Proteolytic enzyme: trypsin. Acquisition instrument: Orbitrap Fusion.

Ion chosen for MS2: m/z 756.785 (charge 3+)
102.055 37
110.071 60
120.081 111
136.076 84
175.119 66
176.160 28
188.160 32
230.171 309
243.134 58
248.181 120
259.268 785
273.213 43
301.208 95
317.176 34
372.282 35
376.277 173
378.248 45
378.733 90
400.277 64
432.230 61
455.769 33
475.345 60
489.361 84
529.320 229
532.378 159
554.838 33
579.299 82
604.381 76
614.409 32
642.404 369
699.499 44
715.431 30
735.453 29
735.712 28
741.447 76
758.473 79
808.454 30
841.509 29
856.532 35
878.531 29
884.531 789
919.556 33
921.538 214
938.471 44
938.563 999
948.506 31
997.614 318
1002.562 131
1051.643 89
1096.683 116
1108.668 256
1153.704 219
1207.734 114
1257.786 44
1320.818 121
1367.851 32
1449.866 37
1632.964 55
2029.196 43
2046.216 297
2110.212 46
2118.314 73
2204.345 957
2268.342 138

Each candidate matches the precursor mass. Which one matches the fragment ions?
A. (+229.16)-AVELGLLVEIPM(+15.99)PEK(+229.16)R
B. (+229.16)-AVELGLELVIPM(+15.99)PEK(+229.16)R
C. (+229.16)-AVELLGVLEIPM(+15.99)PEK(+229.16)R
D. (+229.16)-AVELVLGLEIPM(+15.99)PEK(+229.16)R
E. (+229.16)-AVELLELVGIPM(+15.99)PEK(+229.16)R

E: (+229.16)-AVELLELVGIPM(+15.99)PEK(+229.16)R. Matched b and y ions by option: 9 for A, 9 for B, 9 for C, 9 for D and 12 for E.

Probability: 99%
Peaks accounted for:
E immonium: 102.055
y1: 175.119
tag ion: 230.171
a1: 273.213
b1: 301.208
a2: 372.282
b2: 400.277
b3: 529.320
y2: 532.378
a4: 614.409
b4: 642.404
prec-CH4SO+++: 735.453
y4-NH3: 741.447
y4: 758.473
y5-CH4SO: 841.509
a6: 856.532
b6: 884.531
y6-CH4SO: 938.563
b7: 997.614
y6: 1002.562
y7-CH4SO: 1051.643
b8: 1096.683
y8-CH4SO: 1108.668
b9: 1153.704
y9-CH4SO: 1207.734
y10-CH4SO: 1320.818
y11-CH4SO: 1449.866
prec: 2268.342